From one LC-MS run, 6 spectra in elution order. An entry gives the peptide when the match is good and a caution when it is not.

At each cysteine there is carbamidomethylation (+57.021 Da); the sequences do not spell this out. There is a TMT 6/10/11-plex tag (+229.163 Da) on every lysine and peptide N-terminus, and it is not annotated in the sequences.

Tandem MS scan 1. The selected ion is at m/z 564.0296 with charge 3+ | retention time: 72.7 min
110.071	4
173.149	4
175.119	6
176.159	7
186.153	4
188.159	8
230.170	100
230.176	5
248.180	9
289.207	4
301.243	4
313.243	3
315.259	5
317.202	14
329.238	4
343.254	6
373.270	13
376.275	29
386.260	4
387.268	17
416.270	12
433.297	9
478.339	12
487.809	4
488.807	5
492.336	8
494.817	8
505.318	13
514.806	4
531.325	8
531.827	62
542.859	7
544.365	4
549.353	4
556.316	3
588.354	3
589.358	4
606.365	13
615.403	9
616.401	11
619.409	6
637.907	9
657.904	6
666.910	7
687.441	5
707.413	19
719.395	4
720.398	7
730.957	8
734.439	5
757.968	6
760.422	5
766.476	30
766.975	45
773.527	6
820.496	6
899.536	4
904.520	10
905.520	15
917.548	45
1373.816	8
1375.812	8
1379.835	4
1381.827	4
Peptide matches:
1. SVKPLTTEK | high
Theoretical neutral mass: 1689.0645 Da; Matched intensity: 44%
Peak annotations: cleaved tag at 230.17; a(1) at 289.21; b(1) at 317.20; y(1) at 376.28; b(3)++ at 387.27; b(2) at 416.27; b(5)++ at 492.34; y(2) at 505.32; b(6)++ at 542.86; y(3)-H2O at 588.35; y(3) at 606.37; y(7)++ at 637.91; b(8)++ at 657.90; y(8)++ at 687.44; y(4) at 707.41; b(3) at 773.53; y(5) at 820.50; y(6)-H2O at 899.54; y(6) at 917.55

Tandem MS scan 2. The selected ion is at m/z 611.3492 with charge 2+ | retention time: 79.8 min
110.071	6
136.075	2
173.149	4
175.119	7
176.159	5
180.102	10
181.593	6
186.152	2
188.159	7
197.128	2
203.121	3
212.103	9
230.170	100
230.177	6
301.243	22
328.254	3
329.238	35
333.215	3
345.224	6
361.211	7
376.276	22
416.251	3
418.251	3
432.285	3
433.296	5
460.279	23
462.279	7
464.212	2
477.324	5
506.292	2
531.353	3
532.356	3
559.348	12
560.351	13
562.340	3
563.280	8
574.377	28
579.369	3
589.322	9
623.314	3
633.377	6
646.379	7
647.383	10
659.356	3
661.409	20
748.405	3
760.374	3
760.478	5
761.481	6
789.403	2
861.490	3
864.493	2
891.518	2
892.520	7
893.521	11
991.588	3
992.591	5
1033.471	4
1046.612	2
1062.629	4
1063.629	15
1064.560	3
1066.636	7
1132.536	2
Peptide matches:
1. MIDAEGK | low
2. MLDAEGK | very low
I/L variants: identical fragment masses.
Peak annotations for the first candidate: cleaved tag at 230.17; a(1) at 333.22; b(1) at 361.21; y(1) at 376.28; y(2) at 433.30; y(3) at 562.34; b(3) at 589.32; y(4) at 633.38; y(5) at 748.41; b(5) at 789.40; y(6) at 861.49
Probable second peptide in the scan: VMVSPTK (2+), giving b(2) at 460.28; y(2) at 477.32; b(3) at 559.35; y(3) at 574.38; b(4) at 646.38; y(4) at 661.41; y(5) at 760.48; y(6) at 891.52

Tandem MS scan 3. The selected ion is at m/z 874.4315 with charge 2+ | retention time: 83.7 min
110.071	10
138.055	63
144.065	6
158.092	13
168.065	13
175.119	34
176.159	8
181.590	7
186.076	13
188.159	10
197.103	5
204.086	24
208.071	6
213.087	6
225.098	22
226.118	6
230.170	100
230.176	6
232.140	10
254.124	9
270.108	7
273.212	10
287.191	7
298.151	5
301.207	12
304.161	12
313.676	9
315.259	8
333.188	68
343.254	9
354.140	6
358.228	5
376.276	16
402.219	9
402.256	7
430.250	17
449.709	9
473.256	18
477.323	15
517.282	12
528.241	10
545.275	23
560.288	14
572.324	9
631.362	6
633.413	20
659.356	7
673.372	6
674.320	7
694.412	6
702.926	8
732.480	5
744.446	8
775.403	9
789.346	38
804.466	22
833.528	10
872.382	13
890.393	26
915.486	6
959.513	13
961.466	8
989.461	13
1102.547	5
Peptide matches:
1. AEDEDTVLTPDGTR | high
Theoretical neutral mass: 1746.8475 Da; Matched intensity: 47%
Peak annotations: y(1)-NH3 at 158.09; y(1) at 175.12; cleaved tag at 230.17; PDG internal at 270.11; a(1) at 273.21; b(1) at 301.21; y(3) at 333.19; a(2) at 402.26; b(2) at 430.25; a(3) at 517.28; y(5)-NH3 at 528.24; b(3) at 545.28; b(4) at 674.32; b(5) at 789.35; b(6)-H2O at 872.38; b(6) at 890.39; y(9) at 959.51; a(7) at 961.47; b(7) at 989.46; b(8) at 1102.55

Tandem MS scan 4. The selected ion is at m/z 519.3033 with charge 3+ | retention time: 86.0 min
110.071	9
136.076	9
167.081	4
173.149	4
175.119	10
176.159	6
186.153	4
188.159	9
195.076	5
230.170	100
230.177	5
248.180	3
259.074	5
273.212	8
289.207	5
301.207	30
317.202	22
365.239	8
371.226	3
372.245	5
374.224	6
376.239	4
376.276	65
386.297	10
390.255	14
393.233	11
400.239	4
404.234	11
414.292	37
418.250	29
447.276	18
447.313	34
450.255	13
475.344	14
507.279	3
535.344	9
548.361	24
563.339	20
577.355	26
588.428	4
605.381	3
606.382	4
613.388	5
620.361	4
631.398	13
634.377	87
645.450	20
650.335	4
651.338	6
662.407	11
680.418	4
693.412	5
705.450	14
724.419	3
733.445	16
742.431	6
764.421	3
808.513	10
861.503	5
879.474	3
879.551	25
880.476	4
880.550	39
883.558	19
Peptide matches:
1. AIYGVQM[Oxidation]TAK | high
Theoretical neutral mass: 1554.8845 Da; Matched intensity: 52%
Peak annotations: Y immonium at 136.08; cleaved tag at 230.17; a(1) at 273.21; b(1) at 301.21; y(1) at 376.28; a(2) at 386.30; b(2) at 414.29; y(2) at 447.31; y(3) at 548.36; b(3) at 577.36; a(4) at 606.38; y(4)-CH4SO at 631.40; b(4) at 634.38; a(5) at 705.45; b(5) at 733.45; b(6) at 861.50

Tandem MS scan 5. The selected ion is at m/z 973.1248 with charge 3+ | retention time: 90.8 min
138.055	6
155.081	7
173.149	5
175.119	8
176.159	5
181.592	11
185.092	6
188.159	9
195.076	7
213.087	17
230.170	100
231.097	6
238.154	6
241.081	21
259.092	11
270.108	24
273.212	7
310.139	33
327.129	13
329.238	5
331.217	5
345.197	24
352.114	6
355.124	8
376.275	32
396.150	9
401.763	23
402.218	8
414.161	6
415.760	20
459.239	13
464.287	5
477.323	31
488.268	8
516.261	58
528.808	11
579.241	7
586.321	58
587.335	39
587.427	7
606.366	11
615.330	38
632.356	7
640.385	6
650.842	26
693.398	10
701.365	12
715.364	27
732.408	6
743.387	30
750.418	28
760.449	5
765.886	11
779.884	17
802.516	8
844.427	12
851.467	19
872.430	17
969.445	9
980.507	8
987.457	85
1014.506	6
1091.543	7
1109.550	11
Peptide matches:
1. DGGGVQEDPPDPGDGSVEETGSETK | high
Theoretical neutral mass: 2916.3514 Da; Matched intensity: 68%
Peak annotations: PG internal at 155.08; DP-CO internal at 185.09; DP internal at 213.09; cleaved tag at 230.17; ET internal at 231.10; EE-H2O internal at 241.08; EE internal at 259.09; DPG internal at 270.11; DPP internal at 310.14; PGDG internal at 327.13; b(1) at 345.20; y(1) at 376.28; b(2) at 402.22; PGDGS internal at 414.16; b(3) at 459.24; y(2) at 477.32; a(4) at 488.27; b(4) at 516.26; PPDPGD internal at 579.24; a(5) at 587.34; y(3) at 606.37; b(5) at 615.33; y(4) at 693.40; y(5)-H2O at 732.41; b(6) at 743.39; y(5) at 750.42; y(6) at 851.47; b(7) at 872.43; b(8)-H2O at 969.45; y(7) at 980.51; b(8) at 987.46; y(8)-H2O at 1091.54; y(8) at 1109.55

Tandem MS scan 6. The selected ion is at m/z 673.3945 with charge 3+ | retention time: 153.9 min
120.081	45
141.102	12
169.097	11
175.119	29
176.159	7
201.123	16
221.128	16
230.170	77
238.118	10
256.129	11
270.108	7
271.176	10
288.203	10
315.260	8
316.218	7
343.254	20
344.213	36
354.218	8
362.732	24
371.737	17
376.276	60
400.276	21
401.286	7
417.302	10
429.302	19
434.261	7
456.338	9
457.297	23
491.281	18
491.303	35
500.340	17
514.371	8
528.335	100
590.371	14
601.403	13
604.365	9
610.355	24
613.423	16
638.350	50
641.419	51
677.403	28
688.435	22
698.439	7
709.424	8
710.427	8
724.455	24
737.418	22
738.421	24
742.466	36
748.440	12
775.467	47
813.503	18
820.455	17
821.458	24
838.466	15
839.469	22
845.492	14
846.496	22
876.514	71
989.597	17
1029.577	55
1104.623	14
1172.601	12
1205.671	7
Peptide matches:
1. LGQLTATDITSSSLLLR | high
Theoretical neutral mass: 2017.1622 Da; Matched intensity: 52%
Peak annotations: y(1) at 175.12; SL internal at 201.12; cleaved tag at 230.17; y(2)-NH3 at 271.18; y(2) at 288.20; a(1) at 315.26; b(1) at 343.25; b(2) at 400.28; y(3) at 401.29; a(3) at 500.34; y(4) at 514.37; b(3) at 528.34; y(5) at 601.40; a(4) at 613.42; b(4) at 641.42; y(6) at 688.44; b(5)-H2O at 724.46; y(14)-NH3++ at 737.42; b(5) at 742.47; y(7) at 775.47; b(6) at 813.50; y(16)++ at 838.47; y(8) at 876.51; y(9) at 989.60; b(8) at 1029.58; y(10) at 1104.62; y(11) at 1205.67
Probable second peptide in the scan: GFGFVTFADPASVDK (3+), giving y(1) at 376.28; b(2) at 434.26; b(3) at 491.28; y(2) at 491.30; y(3) at 590.37; b(4) at 638.35; y(4) at 677.40; y(5) at 748.44; y(6) at 845.49

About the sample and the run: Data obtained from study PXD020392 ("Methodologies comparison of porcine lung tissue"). The sample comes from Sus scrofa domesticus. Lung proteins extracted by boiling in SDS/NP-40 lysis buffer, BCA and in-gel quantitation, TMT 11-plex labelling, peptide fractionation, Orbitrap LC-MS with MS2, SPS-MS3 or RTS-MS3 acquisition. The sample: material: lung tissue; tmt mix: control and hydrogen sulfide inhalation lung samples; fraction: fraction 4. Digestion enzyme: trypsin. Instrument and fragmentation method: Orbitrap Fusion Lumos, HCD.